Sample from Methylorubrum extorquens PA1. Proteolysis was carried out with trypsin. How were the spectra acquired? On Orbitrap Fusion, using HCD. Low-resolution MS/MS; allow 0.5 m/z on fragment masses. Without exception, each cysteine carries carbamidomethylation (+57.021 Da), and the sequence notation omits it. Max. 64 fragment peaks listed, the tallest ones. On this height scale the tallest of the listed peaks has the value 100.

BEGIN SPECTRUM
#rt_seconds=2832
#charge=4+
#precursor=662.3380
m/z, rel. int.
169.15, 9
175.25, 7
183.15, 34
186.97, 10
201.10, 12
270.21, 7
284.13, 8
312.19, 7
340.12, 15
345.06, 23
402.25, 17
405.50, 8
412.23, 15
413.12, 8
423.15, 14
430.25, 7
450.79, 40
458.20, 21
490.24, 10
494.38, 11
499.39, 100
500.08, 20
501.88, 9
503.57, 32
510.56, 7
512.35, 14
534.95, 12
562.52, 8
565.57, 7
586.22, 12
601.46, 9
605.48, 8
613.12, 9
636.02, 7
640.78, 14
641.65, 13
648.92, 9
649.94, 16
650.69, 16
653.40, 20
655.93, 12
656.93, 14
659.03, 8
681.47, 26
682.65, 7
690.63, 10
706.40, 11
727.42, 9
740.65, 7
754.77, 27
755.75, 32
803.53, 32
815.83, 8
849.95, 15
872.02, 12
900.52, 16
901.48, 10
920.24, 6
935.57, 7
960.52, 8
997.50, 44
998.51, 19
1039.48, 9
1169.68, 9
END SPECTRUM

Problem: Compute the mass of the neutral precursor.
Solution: Multiplying (m/z − 1.00728) by 4 gives a neutral mass of 2645.323 Da.

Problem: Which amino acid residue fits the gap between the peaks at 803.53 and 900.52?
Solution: With a residue mass of 97.05, proline (P) matches the gap of 96.99.

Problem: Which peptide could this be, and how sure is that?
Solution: SGEAIPATPGTGVPIETAPPPAGEHHR, probability 99%

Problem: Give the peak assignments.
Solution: y1 (175.25) | y2 (312.19) | b4 (345.06) | y7^2 (402.25) | a5 (430.25) | y8^2 (450.79) | b5 (458.20) | y9^2 (499.39) | y14^3 (503.57) | y10^2 (534.95) | y12^2 (649.94) | y6 or y13^2 (706.40) | b8 (727.42) | y14^2 (754.77) | y7 (803.53) | y8 (900.52) | y8 M+1 (901.48) | y19^2 (960.52) | y9 (997.50) | y9 M+1 (998.51) | b12 (1039.48) | y11 (1169.68)

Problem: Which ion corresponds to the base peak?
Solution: The m/z 499.39 peak is y9^2, meaning the last 9 residues (PPPAGEHHR), charge 2+.

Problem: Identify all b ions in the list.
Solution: b4, b5, b8 and b12.

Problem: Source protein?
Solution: Uncharacterized protein (KEC54_09765, A0AAX3WJP9), residues 61 to 87.